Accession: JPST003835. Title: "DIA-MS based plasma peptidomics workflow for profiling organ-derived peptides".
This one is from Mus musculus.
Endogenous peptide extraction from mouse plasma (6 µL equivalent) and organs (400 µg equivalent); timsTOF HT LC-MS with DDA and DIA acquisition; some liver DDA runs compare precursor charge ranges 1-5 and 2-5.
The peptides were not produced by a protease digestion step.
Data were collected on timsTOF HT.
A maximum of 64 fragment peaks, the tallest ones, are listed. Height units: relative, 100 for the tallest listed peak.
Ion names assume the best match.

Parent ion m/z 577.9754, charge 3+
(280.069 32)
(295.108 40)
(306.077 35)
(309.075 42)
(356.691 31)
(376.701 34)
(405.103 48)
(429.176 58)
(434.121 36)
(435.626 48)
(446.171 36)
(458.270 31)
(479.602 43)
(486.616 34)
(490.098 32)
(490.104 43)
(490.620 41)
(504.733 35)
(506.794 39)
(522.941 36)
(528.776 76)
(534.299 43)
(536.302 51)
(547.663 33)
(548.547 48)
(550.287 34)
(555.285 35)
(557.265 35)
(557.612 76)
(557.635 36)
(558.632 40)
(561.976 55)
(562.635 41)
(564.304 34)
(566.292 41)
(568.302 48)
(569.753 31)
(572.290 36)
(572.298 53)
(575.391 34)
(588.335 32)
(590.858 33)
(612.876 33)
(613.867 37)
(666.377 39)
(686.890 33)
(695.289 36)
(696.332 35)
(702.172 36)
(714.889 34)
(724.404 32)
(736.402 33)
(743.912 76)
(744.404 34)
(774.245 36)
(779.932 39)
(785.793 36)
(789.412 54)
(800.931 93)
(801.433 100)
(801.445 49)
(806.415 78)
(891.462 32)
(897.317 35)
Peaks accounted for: 429.176 y4; 557.265 y5; 572.298 prec-NH3+++; 736.402 b13-H2O++; 743.912 y13++; 800.931 y14++; 801.433 y14++ isotope; 891.462 b7
Hits:
  MNDFKRVVGKKGESH [90%]
PTMs: none; Chemical formula: C74H122N24O22S; Theoretical neutral mass: 1730.8886 Da; Mass error: +9.1 ppm; Intensity explained: 18%; Backbone bonds with an ion: 5 of 14; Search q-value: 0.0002; Protein: Thioredoxin-like protein 1 (Txnl1, Q8CDN6); Residues: 275-289; Species: Mus musculus; Neutral mass: 1730.904 Da